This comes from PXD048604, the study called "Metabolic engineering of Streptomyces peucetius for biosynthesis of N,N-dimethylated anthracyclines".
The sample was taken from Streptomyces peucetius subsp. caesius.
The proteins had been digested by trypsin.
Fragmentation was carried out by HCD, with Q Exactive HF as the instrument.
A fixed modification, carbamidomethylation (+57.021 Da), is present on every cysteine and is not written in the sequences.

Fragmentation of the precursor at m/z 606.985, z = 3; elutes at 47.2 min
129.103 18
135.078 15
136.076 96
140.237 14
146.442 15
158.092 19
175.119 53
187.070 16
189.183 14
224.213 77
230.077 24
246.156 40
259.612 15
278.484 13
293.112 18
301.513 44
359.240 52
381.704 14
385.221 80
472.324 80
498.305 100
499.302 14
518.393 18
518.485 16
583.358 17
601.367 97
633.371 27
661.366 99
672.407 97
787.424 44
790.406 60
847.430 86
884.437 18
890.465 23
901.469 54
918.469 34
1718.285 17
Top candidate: RIDLYEGANDAELLAR
Conf.: almost certain, 99%
Runners-up: none found
Calculated monoisotopic mass: 1817.9272 Da | Matched intensity: 78% | Bonds covered: 13 of 15 | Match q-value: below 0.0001 | Observed mass: 1817.933 Da
Peak annotations:
129.103 18 ?
135.078 15 ?
136.076 96 immonium Y
140.237 14 ?
146.442 15 ?
158.092 19 y1-NH3
175.119 53 y1
187.070 16 internal EG
189.183 14 ?
224.213 77 ?
230.077 24 internal ND
246.156 40 y2
259.612 15 ?
278.484 13 ?
293.112 18 internal YE
301.513 44 ?
359.240 52 y3
381.704 14 ?
385.221 80 b3
472.324 80 y4
498.305 100 b4
499.302 14 ?
518.393 18 ?
518.485 16 ?
583.358 17 y5-H2O
601.367 97 y5
633.371 27 a5
661.366 99 b5
672.407 97 y6
787.424 44 y7
790.406 60 b6
847.430 86 b7
884.437 18 ?
890.465 23 ?
901.469 54 y8
918.469 34 b8
1718.285 17 ?